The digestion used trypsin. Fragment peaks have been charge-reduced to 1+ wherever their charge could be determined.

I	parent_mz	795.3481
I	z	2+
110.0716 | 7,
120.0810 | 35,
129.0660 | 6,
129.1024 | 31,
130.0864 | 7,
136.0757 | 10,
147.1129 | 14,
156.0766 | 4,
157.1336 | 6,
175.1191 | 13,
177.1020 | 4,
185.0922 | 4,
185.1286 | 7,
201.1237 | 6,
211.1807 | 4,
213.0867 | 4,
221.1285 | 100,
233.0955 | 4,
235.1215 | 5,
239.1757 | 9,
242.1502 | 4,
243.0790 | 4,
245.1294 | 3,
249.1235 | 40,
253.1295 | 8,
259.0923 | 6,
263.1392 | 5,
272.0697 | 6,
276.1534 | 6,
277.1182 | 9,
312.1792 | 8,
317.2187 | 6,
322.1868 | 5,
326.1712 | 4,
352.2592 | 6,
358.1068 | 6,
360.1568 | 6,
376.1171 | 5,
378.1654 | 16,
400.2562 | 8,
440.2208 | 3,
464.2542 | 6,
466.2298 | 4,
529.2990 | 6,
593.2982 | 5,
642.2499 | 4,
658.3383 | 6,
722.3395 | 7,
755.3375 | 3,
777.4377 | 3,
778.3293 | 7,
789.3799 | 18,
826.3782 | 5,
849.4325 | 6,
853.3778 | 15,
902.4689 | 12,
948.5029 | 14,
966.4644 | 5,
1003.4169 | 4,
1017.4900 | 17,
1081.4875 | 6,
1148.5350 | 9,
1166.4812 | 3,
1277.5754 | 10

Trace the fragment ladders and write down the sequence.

The precursor's neutral mass is 1588.682 Da, given m/z 795.3481 and charge 2+.

From a start of water plus a proton (19.018), the y ions read from the C-terminal end:
y1 147.1129: +128.0951 = K
y3 317.2187: +170.1058 = a gap that could be A + V, or G + L/I
y4 464.2542: +147.0355 = M(+15.99)
y5 593.2982: +129.0440 = E
y6 722.3395: +129.0413 = E
y7 853.3778: +131.0383 = M
y8 966.4644: +113.0866 = L/I
y9 1081.4875: +115.0231 = D
Delta mass, final y ion to intact peptide (MH+): 508.20 = unidentified residues

From a start of one proton (1.007), the b ions read from the N-terminal end:
b2 249.1235: +248.1162 = a gap that could be F + T
b3 378.1654: +129.0419 = E

Between the cleavages of b 378.1654 and y 1081.4875, by the precursor mass: 131.04 = M

Result: <gap 248.1162>EMDLMEEM[Oxidation]<gap 170.1058>K, incomplete where a mass is shown. L = Leu or Ile.

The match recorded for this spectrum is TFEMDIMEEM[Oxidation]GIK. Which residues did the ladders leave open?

248.1162 Da is TF, whose residues add up to 248.116.
170.1058 Da is GI, whose residues add up to 170.106.
The whole peptide comes to 1588.682 Da, against 1588.682 measured.

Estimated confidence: 0.99
Fragment matches:
147.1129: y1
317.2187: y3
464.2542: y4
593.2982: y5
722.3395: y6
853.3778: y7
966.4644: y8
1081.4875: y9
249.1235: b2
378.1654: b3
129.1024: y1-H2O
130.0864: y1-NH3
400.2562: y4-CH4SO
529.2990: y5-CH4SO
658.3383: y6-CH4SO
789.3799: y7-CH4SO
902.4689: y8-CH4SO
1017.4900: y9-CH4SO
1148.5350: y10-CH4SO
1277.5754: y11-CH4SO
360.1568: b3-H2O
221.1285: a2
259.0923: int. EE
277.1182: int. FE
358.1068: int. EMD-H2O
376.1171: int. EMD
120.0810: immonium F